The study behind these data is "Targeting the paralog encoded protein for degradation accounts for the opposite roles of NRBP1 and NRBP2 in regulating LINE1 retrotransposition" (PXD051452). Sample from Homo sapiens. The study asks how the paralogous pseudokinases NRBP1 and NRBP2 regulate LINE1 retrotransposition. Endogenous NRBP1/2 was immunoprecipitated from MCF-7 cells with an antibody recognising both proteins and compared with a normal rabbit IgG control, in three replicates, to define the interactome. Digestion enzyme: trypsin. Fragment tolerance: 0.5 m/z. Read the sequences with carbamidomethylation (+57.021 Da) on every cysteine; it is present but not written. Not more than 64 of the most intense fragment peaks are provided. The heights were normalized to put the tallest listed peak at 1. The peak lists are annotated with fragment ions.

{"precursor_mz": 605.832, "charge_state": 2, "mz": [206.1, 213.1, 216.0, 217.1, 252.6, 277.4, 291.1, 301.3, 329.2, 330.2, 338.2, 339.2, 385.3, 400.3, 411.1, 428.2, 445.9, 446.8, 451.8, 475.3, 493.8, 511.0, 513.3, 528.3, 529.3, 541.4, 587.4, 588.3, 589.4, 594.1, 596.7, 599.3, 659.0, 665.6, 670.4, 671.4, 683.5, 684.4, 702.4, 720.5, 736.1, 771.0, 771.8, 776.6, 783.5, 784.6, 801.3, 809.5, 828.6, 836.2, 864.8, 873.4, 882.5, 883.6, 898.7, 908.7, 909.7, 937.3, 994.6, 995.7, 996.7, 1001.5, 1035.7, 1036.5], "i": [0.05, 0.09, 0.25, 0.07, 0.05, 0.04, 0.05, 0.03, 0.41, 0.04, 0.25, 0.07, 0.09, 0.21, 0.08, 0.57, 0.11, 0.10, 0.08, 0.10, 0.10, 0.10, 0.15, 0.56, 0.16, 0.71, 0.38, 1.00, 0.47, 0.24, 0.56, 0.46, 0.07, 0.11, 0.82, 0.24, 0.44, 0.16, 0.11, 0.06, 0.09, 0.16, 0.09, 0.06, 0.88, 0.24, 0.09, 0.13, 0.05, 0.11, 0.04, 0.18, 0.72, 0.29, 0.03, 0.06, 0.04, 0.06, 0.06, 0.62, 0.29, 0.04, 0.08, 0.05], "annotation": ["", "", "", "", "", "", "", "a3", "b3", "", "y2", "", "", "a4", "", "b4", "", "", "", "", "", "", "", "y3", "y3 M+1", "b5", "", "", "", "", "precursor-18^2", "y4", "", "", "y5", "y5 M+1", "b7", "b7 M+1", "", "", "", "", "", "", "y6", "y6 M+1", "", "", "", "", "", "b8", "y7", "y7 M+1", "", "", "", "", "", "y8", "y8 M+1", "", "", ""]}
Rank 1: SQIVIAAW(kyn)YR - very likely, 90%
Mods: oxidation to kynurenine on W8; Elemental formula: C56H87N15O15; Calculated monoisotopic mass: 1209.6506 Da; Explained intensity: 62%; Cleavages seen: 7 of 9; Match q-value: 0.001; Species: Homo sapiens; Precursor neutral mass: 1209.649 Da